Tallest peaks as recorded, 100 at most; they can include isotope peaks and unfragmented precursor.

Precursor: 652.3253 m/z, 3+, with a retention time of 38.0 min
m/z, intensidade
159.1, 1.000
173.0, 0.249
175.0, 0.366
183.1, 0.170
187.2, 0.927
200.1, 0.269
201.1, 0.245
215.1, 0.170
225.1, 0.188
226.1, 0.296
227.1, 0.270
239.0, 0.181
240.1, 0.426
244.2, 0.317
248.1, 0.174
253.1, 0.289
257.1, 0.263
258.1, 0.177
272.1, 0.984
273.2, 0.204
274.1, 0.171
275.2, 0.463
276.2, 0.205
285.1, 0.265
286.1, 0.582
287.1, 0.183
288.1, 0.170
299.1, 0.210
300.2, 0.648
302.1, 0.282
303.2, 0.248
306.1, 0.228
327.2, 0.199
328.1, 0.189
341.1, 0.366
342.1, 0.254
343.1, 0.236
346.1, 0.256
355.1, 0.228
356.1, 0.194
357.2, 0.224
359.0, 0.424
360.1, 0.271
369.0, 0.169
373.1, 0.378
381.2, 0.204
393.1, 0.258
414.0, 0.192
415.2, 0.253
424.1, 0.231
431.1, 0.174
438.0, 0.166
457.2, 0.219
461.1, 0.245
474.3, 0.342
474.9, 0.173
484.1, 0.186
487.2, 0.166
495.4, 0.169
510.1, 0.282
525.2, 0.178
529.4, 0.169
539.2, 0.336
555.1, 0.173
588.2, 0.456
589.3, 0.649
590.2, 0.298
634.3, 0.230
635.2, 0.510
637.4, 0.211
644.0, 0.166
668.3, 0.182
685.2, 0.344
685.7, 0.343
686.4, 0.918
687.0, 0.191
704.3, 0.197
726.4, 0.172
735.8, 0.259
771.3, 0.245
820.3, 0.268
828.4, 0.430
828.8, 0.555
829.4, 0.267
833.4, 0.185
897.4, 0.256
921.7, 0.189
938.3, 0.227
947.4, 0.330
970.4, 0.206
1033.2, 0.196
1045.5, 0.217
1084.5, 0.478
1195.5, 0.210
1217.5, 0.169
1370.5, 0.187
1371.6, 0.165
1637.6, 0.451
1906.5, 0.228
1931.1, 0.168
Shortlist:
1. LWDAVTGQHDKDDQAKK, probability 99%
Molecular formula: C84H131N25O29; Calculated monoisotopic mass: 1953.9545 Da; Precursor error: -0.2 ppm; Intensity explained: 33%; Bond coverage: 13 of 16; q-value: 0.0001; Neutral mass: 1953.954 Da
Interpreted peaks:
immonium W 159.1
a2+ 272.1
b6+ 686.4
y5+ 589.3
b2+ 300.2
y15++ 828.8
y11++ 635.2
y9+ 1084.5
y2+ 275.2
y12++ 685.7
y4+ 474.3
y8+ 947.4
y5+ isotope 590.2
y13++ 735.8
y3+ 346.1
b3+ 415.2
y14++ 771.3
y11+++ 424.1
y10-NH3+ 1195.5
y6+ 704.3
y16++ 921.7
b6-H2O+ 668.3
y13-H2O++ or b7-NH3+ 726.4

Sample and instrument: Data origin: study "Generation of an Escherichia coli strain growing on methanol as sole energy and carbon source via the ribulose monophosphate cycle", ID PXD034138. Biological source: Escherichia coli. Conditions of this sample: material: cells. Proteolysis: trypsin. Measurements were performed with Orbitrap Fusion Lumos as the instrument. Fragment m/z values are accurate only to about 0.5.